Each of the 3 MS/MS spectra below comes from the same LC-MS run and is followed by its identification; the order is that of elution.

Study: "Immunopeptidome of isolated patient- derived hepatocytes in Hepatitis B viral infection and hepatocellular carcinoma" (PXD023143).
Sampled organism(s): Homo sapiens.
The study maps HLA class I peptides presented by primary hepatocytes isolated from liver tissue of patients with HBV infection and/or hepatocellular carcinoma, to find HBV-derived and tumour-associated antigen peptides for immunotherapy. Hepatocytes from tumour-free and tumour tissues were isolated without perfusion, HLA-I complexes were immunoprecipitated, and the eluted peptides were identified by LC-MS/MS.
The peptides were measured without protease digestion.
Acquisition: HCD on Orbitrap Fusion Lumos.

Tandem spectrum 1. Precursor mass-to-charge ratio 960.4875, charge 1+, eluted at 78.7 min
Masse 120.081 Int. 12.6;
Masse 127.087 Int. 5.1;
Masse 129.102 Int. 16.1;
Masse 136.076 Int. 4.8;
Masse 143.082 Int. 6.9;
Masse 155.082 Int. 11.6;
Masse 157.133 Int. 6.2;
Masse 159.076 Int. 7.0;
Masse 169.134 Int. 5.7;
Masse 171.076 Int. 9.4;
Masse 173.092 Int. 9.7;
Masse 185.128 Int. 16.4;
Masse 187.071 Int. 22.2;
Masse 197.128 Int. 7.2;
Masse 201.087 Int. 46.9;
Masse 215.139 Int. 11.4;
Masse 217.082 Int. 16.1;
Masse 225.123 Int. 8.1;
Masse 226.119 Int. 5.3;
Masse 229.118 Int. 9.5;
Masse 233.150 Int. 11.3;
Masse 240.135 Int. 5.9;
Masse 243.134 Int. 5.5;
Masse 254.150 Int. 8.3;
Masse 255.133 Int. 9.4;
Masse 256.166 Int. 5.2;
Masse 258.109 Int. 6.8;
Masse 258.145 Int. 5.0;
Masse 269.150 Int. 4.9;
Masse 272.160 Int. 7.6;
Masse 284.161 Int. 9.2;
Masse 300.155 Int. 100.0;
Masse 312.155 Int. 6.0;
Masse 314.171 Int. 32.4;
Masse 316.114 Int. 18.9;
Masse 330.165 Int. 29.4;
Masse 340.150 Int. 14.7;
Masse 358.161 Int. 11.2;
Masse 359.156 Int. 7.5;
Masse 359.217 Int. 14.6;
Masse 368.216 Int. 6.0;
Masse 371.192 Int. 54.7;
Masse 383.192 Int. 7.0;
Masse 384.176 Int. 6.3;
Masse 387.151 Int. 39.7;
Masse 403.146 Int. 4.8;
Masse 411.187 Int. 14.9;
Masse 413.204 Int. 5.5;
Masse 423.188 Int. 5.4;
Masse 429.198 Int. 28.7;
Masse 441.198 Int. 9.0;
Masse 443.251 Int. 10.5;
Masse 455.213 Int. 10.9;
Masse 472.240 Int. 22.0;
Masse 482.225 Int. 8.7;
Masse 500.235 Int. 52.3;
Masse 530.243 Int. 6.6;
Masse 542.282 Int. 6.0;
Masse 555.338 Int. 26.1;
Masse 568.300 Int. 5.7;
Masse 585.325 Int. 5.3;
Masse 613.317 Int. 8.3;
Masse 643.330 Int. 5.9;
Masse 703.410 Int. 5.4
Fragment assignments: 159.076 a(2), 187.071 b(2), 215.139 y(2)-18, 233.150 y(2), 256.166 int(AIA), 272.160 a(3), 300.155 b(3), 314.171 int(IAE), 330.165 y(3)-18, 340.150 int(ELD-18), 358.161 int(ELD), 371.192 b(4), 429.198 int(AELD), 443.251 y(4)-18, 472.240 a(5), 482.225 b(5)-18, 500.235 b(5), 585.325 a(6), 613.317 b(6), 643.330 y(6)-18
Proposed peptide: DAIAELDTL
Chance of being right: 95%
Explained intensity: 49%
Neutral mass: 959.480 Da
Residues whose order the peaks leave open: D1-A2, T8-L9

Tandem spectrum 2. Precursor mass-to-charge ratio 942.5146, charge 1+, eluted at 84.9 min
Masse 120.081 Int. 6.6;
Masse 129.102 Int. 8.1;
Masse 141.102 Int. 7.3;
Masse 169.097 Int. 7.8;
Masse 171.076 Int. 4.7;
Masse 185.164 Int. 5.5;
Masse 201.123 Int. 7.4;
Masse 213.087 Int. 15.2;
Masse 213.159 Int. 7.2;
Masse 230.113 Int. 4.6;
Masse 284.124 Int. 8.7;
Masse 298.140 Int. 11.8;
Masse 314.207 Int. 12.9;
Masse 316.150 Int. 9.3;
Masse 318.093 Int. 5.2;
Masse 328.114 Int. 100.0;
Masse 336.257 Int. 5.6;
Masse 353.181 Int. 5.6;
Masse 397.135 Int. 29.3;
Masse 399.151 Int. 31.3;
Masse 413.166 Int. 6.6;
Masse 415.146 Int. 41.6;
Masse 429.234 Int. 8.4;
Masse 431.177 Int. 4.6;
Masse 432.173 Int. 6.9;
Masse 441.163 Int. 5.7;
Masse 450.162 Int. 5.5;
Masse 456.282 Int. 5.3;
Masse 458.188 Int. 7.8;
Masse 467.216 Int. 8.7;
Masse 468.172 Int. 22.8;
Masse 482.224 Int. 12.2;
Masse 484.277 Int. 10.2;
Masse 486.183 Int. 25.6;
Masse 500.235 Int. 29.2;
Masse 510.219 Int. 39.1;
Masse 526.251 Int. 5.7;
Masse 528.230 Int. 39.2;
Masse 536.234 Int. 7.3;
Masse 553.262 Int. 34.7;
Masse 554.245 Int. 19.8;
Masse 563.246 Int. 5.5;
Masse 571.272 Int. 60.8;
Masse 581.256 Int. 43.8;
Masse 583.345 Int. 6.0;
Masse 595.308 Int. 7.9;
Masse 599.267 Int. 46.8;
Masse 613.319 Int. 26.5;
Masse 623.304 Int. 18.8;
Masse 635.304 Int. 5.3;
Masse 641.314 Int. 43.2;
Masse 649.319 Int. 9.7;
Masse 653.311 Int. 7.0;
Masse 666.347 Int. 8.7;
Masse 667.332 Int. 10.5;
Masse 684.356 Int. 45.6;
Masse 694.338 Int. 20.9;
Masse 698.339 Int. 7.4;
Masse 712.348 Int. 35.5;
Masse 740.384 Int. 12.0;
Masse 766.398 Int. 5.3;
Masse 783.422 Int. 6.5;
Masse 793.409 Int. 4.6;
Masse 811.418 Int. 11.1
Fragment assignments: 141.102 a(2), 169.097 b(2), 213.159 y(2)-18, 284.124 b(3), 298.140 int(DSL-18), 314.207 int(SLL), 316.150 int(DSL), 318.093 int(DDS), 328.114 int(PDD), 399.151 b(4), 415.146 int(PDDS), 429.234 int(DSLL), 431.177 int(DDSL), 458.188 a(5), 468.172 b(5)-18, 486.183 b(5), 528.230 int(PDDSL), 571.272 a(6), 581.256 b(6)-18, 599.267 b(6), 641.314 int(PDDSLL), 684.356 a(7), 694.338 b(7)-18, 712.348 b(7), 783.422 a(8), 793.409 b(8)-18, 811.418 b(8)
Proposed peptide: APDDSLLVL
Chance of being right: 90%
Explained intensity: 61%
Source protein: 3-hydroxyanthranilate 3,4-dioxygenase (HAAO, P46952)
Location: 249-257
Neutral mass: 941.507 Da
Residues whose order the peaks leave open: A1-P2

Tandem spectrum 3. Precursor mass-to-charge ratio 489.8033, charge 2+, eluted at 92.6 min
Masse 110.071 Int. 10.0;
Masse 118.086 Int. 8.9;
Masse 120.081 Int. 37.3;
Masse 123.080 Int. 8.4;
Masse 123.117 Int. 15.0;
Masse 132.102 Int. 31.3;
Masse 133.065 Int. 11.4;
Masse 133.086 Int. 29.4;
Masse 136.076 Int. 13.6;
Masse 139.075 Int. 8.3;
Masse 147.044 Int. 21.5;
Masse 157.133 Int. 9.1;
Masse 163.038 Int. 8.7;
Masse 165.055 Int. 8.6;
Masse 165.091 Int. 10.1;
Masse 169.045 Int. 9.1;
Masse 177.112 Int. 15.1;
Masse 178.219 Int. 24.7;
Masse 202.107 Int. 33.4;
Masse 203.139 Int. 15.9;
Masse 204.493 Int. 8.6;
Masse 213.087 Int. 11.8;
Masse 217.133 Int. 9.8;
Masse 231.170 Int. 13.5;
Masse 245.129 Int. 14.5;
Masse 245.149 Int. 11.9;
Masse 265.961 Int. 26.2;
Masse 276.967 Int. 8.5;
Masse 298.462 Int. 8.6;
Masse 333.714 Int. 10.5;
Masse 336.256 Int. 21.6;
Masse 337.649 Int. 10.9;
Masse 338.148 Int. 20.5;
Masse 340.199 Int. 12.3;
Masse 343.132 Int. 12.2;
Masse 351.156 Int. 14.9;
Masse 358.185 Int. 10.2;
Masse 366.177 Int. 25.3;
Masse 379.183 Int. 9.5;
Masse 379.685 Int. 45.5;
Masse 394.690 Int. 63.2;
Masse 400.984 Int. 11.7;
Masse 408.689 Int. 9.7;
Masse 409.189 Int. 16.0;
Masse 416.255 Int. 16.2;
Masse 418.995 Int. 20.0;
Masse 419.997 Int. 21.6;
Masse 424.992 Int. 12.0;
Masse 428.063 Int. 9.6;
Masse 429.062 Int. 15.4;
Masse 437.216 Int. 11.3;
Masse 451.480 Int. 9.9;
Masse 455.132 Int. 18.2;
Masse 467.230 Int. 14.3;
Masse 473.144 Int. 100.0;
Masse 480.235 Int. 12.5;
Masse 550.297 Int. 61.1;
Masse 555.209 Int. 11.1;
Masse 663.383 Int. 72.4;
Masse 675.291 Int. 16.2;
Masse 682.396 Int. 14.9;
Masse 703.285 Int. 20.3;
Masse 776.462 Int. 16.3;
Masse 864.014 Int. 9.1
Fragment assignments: 110.071 imm. H, 132.102 y(1), 203.139 y(2), 366.177 b(3), 437.216 b(4), 550.297 b(5), 663.383 b(6), 776.462 b(7)
Proposed peptide: HIDAIILAL
Chance of being right: 90%
Explained intensity: 20%
Source protein: Protein DENND6A (DENND6A, Q8IWF6)
Location: 586-594
Neutral mass: 977.592 Da
Residues whose order the peaks leave open: H1-D3